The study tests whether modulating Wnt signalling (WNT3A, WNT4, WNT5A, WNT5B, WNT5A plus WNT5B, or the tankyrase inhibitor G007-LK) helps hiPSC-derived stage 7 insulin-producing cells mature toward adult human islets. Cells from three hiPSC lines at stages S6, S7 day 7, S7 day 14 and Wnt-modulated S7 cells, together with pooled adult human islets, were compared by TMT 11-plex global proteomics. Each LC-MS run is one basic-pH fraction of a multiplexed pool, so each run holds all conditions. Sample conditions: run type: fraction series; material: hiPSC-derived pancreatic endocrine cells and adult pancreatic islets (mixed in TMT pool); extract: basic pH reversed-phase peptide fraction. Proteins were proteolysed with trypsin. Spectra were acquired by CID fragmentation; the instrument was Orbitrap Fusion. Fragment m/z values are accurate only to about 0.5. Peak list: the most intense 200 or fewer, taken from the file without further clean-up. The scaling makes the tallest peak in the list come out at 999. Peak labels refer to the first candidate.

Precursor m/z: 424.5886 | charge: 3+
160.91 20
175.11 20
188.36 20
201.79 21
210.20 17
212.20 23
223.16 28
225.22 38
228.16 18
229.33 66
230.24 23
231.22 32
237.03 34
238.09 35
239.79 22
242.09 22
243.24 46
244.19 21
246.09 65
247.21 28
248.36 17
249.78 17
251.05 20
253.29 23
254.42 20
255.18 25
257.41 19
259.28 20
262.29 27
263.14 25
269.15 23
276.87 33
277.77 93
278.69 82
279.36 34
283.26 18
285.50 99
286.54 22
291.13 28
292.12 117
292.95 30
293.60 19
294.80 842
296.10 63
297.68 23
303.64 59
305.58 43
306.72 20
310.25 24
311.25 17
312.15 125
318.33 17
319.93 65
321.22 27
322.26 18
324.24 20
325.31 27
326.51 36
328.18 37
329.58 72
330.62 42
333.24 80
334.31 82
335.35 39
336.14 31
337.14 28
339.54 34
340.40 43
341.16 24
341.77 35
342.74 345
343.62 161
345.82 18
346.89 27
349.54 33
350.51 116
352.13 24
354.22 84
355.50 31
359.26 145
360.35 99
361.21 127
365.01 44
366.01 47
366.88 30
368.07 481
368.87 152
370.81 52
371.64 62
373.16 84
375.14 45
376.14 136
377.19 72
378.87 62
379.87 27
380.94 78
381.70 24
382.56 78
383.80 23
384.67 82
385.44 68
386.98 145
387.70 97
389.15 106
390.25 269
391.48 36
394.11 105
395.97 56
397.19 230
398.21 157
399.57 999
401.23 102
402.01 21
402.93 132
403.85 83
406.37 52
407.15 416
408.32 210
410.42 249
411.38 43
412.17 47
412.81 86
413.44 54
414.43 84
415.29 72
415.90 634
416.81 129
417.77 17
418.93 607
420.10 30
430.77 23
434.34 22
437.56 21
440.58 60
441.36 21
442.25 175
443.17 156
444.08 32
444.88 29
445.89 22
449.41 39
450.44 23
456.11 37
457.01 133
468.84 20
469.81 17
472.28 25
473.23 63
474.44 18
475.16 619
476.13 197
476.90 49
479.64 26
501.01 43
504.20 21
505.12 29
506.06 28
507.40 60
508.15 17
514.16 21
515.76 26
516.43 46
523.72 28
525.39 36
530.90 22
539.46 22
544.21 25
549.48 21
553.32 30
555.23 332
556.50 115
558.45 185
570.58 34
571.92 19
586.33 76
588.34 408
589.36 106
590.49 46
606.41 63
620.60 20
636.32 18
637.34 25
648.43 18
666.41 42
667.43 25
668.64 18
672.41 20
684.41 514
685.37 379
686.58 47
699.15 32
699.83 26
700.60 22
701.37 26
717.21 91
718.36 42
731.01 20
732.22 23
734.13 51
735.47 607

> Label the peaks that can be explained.
175.11  y(1)
246.09  y(2)
294.80  y(5) 2+
342.74  b(4) 2+
359.26  y(6) 2+
399.57  b(5) 2+
415.90  y(7) 2+
418.93  prec-H2O 3+
442.25  b(2)
457.01  b(6) 2+
475.16  y(4)
476.13  y(4) 13C
555.23  b(3)
588.34  y(5)
589.36  y(5) 13C
684.41  b(4)
717.21  y(6)
718.36  y(6) 13C

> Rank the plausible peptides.
[TMT6plex]-VILEIDNAR (prob. 99%)

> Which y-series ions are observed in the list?
y1, y2, y4, y5, y6 and y7.

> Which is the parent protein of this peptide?
Keratin, type I cytoskeletal 15 (KRT15, P19012), residues 177 to 185 (other genes whose proteins hold it: 1).